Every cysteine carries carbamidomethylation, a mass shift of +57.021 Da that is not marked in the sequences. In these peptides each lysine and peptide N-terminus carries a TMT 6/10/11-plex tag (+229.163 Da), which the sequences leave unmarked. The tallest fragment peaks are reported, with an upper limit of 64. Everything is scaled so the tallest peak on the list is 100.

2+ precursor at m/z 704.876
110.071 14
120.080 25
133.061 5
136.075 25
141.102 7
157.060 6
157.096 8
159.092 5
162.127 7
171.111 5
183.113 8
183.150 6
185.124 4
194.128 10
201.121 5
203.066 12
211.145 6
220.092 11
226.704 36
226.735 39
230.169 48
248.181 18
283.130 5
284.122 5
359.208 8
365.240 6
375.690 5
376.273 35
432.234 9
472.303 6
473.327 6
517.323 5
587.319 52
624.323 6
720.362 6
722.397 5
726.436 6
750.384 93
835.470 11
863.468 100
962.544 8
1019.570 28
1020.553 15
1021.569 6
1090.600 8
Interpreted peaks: y1 133.06 | Imm-Y 136.08 | internal-VG 157.10 | internal-AV 171.11 | y2-NH3 203.07 | y2 220.09 | tag ion 230.17 | b1 359.21 | b2 472.30 | b3 587.32 | a4 722.40 | b4 750.38 | a5 835.47 | b5 863.47 | b6 962.54 | b7 1019.57 | b8 1090.60
Candidate: ELDYLVGAVSN
Probability: 0.99
Modifications: only the fixed ones
Calculated monoisotopic mass: 1407.7449 Da
Bond coverage: 10 of 10
Measured neutral mass: 1407.737 Da
Cleavage: one end was not made by the enzyme
Residues whose order the peaks leave open: none

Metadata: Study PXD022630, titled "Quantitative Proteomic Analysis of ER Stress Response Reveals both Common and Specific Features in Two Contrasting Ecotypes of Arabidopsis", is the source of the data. The biological material was derived from Arabidopsis thaliana. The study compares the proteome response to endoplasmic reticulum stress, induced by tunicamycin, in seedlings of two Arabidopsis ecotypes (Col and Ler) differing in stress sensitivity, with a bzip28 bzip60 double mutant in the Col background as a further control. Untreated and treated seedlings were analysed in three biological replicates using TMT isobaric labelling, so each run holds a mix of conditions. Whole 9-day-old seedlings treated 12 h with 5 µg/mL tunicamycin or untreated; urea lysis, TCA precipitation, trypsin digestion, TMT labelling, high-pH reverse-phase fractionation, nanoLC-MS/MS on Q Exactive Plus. The sample: material: whole seedlings. Proteolysis: trypsin. The fragments were produced by HCD.